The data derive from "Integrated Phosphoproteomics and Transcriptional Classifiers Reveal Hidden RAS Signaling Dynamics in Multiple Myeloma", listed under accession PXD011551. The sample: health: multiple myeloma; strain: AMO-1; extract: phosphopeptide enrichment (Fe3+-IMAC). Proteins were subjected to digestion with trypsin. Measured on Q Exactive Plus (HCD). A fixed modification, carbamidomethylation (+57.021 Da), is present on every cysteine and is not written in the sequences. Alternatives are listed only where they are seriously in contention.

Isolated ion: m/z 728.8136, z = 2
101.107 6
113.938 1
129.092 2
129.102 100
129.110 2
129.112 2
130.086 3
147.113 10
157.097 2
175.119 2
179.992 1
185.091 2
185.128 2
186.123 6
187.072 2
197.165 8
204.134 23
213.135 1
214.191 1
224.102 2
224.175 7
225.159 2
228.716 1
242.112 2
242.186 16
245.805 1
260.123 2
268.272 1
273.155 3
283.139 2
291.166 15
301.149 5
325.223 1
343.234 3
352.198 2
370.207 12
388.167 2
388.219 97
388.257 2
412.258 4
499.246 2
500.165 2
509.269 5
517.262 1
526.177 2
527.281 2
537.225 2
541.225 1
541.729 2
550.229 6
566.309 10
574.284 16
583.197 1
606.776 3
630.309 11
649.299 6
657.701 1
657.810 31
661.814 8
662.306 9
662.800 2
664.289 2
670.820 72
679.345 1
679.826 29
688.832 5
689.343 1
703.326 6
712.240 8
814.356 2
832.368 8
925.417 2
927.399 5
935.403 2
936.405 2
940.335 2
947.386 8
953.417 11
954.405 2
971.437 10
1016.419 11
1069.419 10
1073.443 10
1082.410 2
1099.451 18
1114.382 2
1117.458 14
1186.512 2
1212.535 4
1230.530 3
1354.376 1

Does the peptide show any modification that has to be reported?
Yes. The peptide carries the following: phosphorylation on S4.

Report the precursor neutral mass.
1455.613 Da; that is (m/z − 1.00728) times 2.

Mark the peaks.
y1 147.113
y2 204.134
y3 291.166
y4 388.219
y5 517.262
y6 574.284
y7 703.326
y8 832.368
y9 947.386
b2 242.186
b3 343.234
y1-H2O 129.102
y1-NH3 130.086
y2-H2O 186.123
y3-H2O 273.155
y4-H2O 370.207
y5-H2O 499.246
y8-H2O 814.356
y10-H3PO4 1016.419
y11-H3PO4 1117.458
b2-H2O 224.175
b2-NH3 225.159
b3-H2O 325.223
b4-H3PO4 412.258
b5-H3PO4 527.281
b9-H3PO4 971.437
b12-H3PO4 1212.535
b12-H3PO4++ 606.776
a1 101.107
a2 214.191
precursor-H3PO4++ 679.826
internal PS-CO 157.097
internal PS 185.091
internal EG 187.072
internal PSG-H2O 224.102
internal PSG 242.112

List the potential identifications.
KLTS[Phospho]DEEGEPSGK
Estimated confidence: 0.99

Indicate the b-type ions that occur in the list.
b2 and b3.

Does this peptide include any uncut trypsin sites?
1 found, after K1.

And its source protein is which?
RNA polymerase-associated protein LEO1 (LEO1, Q8WVC0), residues 627 to 639.

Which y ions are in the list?
y1, y2, y3, y4, y5, y6, y7, y8 and y9.